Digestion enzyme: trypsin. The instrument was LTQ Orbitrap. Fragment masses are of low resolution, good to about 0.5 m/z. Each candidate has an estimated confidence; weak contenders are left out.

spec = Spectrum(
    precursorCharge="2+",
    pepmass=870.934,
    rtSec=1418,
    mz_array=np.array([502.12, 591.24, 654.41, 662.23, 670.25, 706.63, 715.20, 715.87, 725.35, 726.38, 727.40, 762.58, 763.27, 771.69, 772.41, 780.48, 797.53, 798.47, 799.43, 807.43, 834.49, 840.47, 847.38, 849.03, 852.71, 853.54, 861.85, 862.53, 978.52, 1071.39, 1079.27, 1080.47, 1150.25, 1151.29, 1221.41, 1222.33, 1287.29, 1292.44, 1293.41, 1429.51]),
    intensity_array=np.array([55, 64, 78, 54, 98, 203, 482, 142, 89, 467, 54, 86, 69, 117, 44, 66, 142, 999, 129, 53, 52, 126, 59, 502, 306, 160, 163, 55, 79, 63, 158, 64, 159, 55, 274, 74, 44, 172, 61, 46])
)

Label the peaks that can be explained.
502.12	b5-H2O
591.24	b6
662.23	b7
670.25	y5
715.20	y13²⁺
763.27	b8
771.69	y14²⁺ or b15-H2O²⁺
807.43	y6
847.38	y7-NH3
861.85	p-H2O²⁺
1071.39	b11
1079.27	y9
1150.25	y10
1151.29	y10 M+1
1221.41	y11
1222.33	y11 M+1
1287.29	b13
1292.44	y12
1293.41	y12 M+1

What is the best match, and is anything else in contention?
TPIHAAATNGHSEC(cam)LR(+6)
Reliability: 99%